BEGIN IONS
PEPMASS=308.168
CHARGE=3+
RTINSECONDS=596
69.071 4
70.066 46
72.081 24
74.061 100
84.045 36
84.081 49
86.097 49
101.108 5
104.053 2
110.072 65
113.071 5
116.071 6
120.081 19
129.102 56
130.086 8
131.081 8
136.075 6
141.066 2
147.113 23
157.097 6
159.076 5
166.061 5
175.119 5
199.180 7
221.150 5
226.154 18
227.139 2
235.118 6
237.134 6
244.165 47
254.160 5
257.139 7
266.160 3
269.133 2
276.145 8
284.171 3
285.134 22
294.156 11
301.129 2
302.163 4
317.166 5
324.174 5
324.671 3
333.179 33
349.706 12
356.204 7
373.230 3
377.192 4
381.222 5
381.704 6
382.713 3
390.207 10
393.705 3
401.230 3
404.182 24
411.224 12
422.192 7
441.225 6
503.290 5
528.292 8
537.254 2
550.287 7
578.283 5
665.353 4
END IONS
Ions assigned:
y1: 147.113
y1(2+): 74.061
y2: 244.165
y3: 381.222
y4: 528.292
y5: 665.353
y5(2+): 333.179
y6(2+): 382.713
y7(2+): 411.224
b2: 159.076
y1-H2O: 129.102
y1-NH3: 130.086
y2-H2O: 226.154
y2-NH3: 227.139
b2-H2O: 141.066
b4-H2O: 377.192
a2: 131.081
parent-H2O(3+): 302.163
internal-GV: 157.097
internal-HP: 235.118
internal-VH: 237.134
internal-HF-CO: 257.139
internal-HF: 285.134
internal-GVH: 294.156
internal-HFH: 422.192
internal-GVHF: 441.225
imm(P): 70.066
imm(V): 72.081
imm(K-NH3): 84.081
imm(K): 101.108
imm(H): 110.072
imm(F): 120.081
Sequences that fit:
#1 TGVHFHPK - firm, 99%
PTMs: none | Theoretical neutral mass: 921.4821 Da | Explained intensity: 71% | Taxon: Homo sapiens | Precursor neutral mass: 921.482 Da | Residues whose order the peaks leave open: none

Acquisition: Origin (species): Homo sapiens. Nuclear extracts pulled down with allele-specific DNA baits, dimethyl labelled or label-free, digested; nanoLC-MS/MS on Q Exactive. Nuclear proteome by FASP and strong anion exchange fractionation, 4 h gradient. Recorded for this sample: strain: LoVo. The sample was digested using trypsin. Fragmentation | HCD.